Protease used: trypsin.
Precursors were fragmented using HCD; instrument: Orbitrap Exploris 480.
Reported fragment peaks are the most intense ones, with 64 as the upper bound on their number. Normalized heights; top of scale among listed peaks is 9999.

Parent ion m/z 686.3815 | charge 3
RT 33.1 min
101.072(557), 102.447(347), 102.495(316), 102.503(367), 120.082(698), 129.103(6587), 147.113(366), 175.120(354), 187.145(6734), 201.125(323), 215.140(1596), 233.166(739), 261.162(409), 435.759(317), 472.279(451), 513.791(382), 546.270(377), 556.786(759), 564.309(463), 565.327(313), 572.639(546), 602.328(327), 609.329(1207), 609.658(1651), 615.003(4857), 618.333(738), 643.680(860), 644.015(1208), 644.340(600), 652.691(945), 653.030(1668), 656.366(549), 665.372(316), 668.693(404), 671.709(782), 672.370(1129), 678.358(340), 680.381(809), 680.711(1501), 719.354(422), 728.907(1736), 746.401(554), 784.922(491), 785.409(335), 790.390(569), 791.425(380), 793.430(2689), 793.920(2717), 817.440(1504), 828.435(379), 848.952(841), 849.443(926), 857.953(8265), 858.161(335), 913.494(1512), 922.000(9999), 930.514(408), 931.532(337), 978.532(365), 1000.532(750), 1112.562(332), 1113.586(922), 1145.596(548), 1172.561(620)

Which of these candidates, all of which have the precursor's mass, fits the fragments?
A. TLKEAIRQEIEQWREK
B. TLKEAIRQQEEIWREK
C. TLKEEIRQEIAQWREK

TLKEEIRQEIAQWREK, candidate C. Matched b and y ions stand at 10 for A, 8 for B and 16 for C.

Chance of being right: 99%
Explained peaks: 147.113 = y1+ | 618.333 = y4+ | 746.401 = y5+ | 817.440 = y6+ | 930.514 = y7+ | 672.370 = y10++ | 728.907 = y11++ | 793.430 = y12++ | 857.953 = y13++ | 922.000 = y14++ | 615.003 = y14+++ | 978.532 = y15++ | 215.140 = b2+ | 472.279 = b4+ | 435.759 = b7++ | 564.309 = b9++ | 656.366 = b11++ | 129.103 = y1-H2O+ | 913.494 = y7-NH3+ | 784.922 = y12-NH3++ | 848.952 = y13-H2O++ | 849.443 = y13-NH3++ | 187.145 = a2+ | 680.381 = parent-H2O+++ | 680.711 = parent-NH3+++ | 101.072 = imm Q